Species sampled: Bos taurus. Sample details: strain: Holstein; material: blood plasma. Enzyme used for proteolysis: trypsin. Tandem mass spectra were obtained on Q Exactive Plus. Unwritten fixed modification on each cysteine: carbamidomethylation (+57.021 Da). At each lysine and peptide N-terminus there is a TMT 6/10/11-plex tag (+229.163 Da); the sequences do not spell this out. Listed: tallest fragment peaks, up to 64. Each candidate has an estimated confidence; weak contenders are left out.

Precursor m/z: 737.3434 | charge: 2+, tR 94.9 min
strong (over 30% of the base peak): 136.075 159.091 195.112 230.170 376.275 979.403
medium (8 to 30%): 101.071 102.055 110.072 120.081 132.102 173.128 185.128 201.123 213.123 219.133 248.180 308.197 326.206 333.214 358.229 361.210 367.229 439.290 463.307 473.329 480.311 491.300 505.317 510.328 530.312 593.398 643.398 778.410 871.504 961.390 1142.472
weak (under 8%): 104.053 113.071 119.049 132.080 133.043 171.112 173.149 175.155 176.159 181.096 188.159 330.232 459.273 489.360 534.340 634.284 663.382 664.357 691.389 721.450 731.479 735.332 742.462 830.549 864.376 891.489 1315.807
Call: MP[Oxidation]CTEDYLSL - highly likely; or M[Oxidation]PCTEDYLSL - less likely
Modifications: oxidation on P2
Chemical formula: C60[13C]4H101N12[15N]O22S2
Monoisotopic mass: 1472.6730 Da
Precursor mass error: -0.5 ppm
Intensity explained: 38%
Protein: Albumin (ALB, P02769)
Location: 469-478
Precursor neutral mass: 1472.672 Da
Residues the ladder does not order: P2-C3
Assignments (first sequence):
102.055 → imm(E)
104.053 → imm(M)
132.102 → y(1)
133.043 → imm(C(cam))
136.075 → imm(Y)
201.123 → y(2)-H2O
219.133 → y(2)
230.170 → whole tag
333.214 → a(1)
361.210 → b(1)
634.284 → b(3)
735.332 → b(4)
864.376 → b(5)
961.390 → b(6)-H2O
979.403 → b(6)
1142.472 → b(7)